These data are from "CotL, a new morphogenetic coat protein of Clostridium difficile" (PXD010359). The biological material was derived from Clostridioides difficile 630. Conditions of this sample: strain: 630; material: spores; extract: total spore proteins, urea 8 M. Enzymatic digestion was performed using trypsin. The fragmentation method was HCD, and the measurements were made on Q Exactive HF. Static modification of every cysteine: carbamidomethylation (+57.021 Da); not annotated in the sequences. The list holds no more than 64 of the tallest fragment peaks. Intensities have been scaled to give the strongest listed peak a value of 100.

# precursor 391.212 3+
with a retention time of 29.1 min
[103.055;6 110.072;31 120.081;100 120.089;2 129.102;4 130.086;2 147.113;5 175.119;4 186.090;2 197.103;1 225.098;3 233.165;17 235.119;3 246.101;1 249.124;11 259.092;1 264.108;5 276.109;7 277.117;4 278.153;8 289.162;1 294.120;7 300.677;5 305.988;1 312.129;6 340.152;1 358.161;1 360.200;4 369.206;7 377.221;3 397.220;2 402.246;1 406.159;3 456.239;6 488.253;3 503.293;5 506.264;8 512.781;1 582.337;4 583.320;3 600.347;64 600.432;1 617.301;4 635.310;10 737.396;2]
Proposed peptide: FISSHPTLNR
How sure: confident, 99%
Formula: C52H82N16O15 | Calculated mass: 1170.6146 Da | Explained intensity: 74% | Bonds covered: 8 of 9 | Protein's organism: Clostridioides difficile | Measured neutral mass: 1170.614 Da
Peak annotations:
[103.055;6[?] 110.072;31[immonium H] 120.081;100[immonium F] 120.089;2[?] 129.102;4[?] 130.086;2[?] 147.113;5[?] 175.119;4[y1] 186.090;2[?] 197.103;1[internal SH-CO] 225.098;3[internal SH] 233.165;17[a2] 235.119;3[internal HP] 246.101;1[?] 249.124;11[?] 259.092;1[?] 264.108;5[?] 276.109;7[?] 277.117;4[?] 278.153;8[?] 289.162;1[y2] 294.120;7[internal SSH-H2O] 300.677;5[y5^2] 305.988;1[?] 312.129;6[internal SSH] 340.152;1[?] 358.161;1[?] 360.200;4[y6-H2O^2] 369.206;7[y6^2] 377.221;3[?] 397.220;2[?] 402.246;1[y3] 406.159;3[?] 456.239;6[y8^2] 488.253;3[?] 503.293;5[y4] 506.264;8[?] 512.781;1[y9^2] 582.337;4[y5-H2O] 583.320;3[y5-NH3] 600.347;64[y5] 600.432;1[?] 617.301;4[?] 635.310;10[?] 737.396;2[?]]